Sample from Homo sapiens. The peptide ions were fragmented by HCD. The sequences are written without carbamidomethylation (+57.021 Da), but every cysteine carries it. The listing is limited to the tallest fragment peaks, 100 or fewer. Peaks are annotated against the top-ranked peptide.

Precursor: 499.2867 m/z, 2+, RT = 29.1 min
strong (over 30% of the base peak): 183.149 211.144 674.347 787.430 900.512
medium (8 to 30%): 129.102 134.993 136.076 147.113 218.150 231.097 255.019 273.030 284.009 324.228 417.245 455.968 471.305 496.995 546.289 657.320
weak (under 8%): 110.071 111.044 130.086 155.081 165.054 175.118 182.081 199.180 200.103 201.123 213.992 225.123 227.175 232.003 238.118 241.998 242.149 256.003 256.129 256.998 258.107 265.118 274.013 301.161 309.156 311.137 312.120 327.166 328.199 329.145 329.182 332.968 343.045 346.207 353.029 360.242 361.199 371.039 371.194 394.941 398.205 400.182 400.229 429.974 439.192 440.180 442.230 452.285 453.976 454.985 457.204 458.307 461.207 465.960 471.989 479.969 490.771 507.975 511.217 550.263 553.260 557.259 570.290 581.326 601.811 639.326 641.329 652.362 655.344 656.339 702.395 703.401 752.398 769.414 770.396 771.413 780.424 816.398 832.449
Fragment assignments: y1+ at 147.113, y2+ at 218.150, y3+ at 346.207, y4+ at 417.245, y5+ at 546.289, y6+ at 674.347, y7+ at 787.430, y8+ at 900.512, b2+ at 211.144, b3+ at 324.228, b4+ at 452.285, b5+ at 581.326, b6+ at 652.362, b7+ at 780.424, y1-H2O+ at 129.102, y1-NH3+ at 130.086, y2-NH3+ at 201.123, y3-H2O+ at 328.199, y3-NH3+ at 329.182, y6-H2O+ at 656.339, y6-NH3+ at 657.320, y7-H2O+ at 769.414, y7-NH3+ at 770.396, a2+ at 183.149, precursor-NH3++ at 490.771, internal-LL-CO at 199.180, internal-AQ at 200.103, internal-LL at 227.175, internal-LQ at 242.149, internal-QE at 258.107, internal-QEA-H2O at 311.137, internal-QEA at 329.145, internal-LQE at 371.194, internal-EAQA at 400.182, internal-LQEA at 442.230, internal-QEAQ at 457.204
Peptide matches:
1) PLLQEAQAK (very strong)
Formula: C44H76N12O14
Theoretical neutral mass: 996.5604 Da
Share of listed intensity explained: 63%
Backbone bonds with an ion: 8 of 8
Measured neutral mass: 996.559 Da
Order taken from the database: none